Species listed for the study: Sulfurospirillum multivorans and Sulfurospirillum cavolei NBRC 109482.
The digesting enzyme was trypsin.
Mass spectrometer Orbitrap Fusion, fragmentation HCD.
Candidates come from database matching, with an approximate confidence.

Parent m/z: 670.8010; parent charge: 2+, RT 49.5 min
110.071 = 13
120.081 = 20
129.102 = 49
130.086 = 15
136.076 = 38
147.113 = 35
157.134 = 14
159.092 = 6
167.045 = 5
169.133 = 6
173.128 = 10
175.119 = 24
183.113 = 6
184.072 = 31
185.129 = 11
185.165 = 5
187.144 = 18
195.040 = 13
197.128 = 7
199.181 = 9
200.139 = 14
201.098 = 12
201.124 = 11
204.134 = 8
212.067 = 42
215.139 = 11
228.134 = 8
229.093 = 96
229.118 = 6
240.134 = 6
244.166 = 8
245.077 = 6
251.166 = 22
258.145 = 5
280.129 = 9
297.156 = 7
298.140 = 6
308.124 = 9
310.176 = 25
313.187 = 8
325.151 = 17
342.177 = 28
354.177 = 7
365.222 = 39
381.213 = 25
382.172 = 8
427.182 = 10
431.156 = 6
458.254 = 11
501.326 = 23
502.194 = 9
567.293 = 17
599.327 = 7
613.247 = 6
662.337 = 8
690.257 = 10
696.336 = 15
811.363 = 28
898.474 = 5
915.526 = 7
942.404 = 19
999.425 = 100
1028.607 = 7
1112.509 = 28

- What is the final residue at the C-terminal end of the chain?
  Lysine [K].

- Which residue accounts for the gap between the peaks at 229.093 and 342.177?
  Difference 113.084, in line with leucine or isoleucine (L/I) (residue mass 113.084).

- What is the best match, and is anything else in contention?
  NNLGMDEWAYK (confident)

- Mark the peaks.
  y1-H2O 129.102
y1-NH3 130.086
imm Y 136.076
y1 147.113
imm W 159.092
internal NL-CO 200.139
a2 201.098
b2-NH3 212.067
internal NL 228.134
b2 229.093
internal DE 245.077
y2 310.176
b3-NH3 325.151
b3 342.177
y3 381.213
b4-NH3 382.172
internal DEW 431.156
internal DEWA 502.194
y4 567.293
y5 696.336
y6 811.363
y7 942.404
y8 999.425
y9 1112.509

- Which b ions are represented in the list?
  b2 and b3.